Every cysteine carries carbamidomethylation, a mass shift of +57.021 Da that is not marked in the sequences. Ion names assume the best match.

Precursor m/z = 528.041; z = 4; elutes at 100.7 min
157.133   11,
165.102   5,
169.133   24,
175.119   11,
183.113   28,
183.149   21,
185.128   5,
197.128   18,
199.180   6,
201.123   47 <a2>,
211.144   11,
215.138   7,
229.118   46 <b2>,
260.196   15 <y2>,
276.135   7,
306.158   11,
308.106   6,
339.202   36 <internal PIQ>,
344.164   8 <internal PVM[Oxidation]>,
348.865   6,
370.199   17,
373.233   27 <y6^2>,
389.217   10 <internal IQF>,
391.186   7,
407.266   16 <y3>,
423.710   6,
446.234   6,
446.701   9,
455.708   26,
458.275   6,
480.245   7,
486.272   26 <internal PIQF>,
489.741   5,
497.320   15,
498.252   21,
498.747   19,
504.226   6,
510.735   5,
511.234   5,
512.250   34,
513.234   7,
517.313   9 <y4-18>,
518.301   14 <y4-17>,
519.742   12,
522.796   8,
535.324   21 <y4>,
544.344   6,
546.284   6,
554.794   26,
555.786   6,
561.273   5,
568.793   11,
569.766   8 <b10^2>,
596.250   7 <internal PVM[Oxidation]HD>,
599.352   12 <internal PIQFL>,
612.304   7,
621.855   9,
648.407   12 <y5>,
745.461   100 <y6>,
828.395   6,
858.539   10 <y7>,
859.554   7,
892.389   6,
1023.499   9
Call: IDPVM[Oxidation]HDGKEIIPIQFLK (prob. 0.90)
Modifications: oxidation on M5 | Theoretical neutral mass: 2108.1340 Da | Backbone bonds with an ion: 8 of 17 | From protein: Saccharopine dehydrogenase (SPO0601, Q5LVU4) | Position in protein: 272-289

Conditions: The study's record names Alteromonas macleodii and Ruegeria pomeroyi DSS-3. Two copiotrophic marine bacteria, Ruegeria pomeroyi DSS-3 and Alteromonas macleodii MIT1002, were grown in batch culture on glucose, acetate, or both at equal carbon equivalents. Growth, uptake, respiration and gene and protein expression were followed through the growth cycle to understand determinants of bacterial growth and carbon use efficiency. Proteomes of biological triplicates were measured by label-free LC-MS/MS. Experimental condition: strain: DSS-3; material: cells; medium: acetate. The digest was prepared with trypsin. Mass spectrometer used: Orbitrap Fusion.